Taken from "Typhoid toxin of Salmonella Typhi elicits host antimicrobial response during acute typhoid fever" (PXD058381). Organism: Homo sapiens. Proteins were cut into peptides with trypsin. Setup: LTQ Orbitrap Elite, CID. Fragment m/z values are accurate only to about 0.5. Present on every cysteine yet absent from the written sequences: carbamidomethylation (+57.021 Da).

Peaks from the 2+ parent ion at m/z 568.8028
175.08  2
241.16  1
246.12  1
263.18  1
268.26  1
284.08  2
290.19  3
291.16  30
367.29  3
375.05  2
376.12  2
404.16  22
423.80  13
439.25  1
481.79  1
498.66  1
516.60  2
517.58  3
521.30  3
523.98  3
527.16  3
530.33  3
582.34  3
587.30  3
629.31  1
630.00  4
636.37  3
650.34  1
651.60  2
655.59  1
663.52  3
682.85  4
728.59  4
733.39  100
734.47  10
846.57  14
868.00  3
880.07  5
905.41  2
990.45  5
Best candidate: [+27.9949]-YVLPNFEVK
P(correct): 0.85
Also possible: something unlisted (0.15)
Explained intensity: 76%
Cleavages seen: 4 of 8
What each peak is:
ion	m/z
y5	636.37
y6	733.39
y6++	367.29
y7	846.57
y7++	423.80
b2	291.16
b3	404.16
b8	990.45
a2	263.18
a3	376.12
a5	587.30
y6 isotope	734.47